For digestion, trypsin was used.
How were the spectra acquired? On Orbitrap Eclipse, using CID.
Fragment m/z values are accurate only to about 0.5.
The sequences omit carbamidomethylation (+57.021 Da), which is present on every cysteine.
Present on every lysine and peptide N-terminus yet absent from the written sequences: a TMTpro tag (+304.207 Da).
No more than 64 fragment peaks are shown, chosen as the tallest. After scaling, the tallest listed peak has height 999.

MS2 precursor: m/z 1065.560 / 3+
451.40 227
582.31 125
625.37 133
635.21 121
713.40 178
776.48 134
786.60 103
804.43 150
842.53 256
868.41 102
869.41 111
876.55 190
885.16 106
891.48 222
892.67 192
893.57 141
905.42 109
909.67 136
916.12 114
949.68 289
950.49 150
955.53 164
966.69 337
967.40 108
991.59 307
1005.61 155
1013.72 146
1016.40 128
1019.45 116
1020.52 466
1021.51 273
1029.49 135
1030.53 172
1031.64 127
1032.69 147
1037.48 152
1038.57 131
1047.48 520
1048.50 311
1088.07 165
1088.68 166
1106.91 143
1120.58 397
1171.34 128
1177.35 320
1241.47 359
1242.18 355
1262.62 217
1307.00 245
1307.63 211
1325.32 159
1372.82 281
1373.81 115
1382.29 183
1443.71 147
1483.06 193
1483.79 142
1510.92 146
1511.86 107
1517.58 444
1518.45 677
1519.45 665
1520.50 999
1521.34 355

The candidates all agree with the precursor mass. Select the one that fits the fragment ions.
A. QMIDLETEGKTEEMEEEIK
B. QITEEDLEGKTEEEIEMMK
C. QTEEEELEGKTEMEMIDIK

B - QITEEDLEGKTEEEIEMMK.

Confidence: very high
Marked peaks: 451.40 [y1]; 582.31 [y2]; 713.40 [y3]; 776.48 [b4]; 842.53 [y4]; 876.55 [b10^2]; 905.42 [b5]; 955.53 [y5]; 967.40 [y11^2]; 991.59 [b12^2]; 1020.52 [b6]; 1021.51 [b6+i]; 1088.07 [y13^2]; 1120.58 [b14^2]; 1177.35 [b15^2]; 1241.47 [b16^2]; 1262.62 [b8]; 1307.63 [b17^2]; 1325.32 [y17^2]; 1372.82 [b18^2 or y18-H2O^2]; 1443.71 [y9]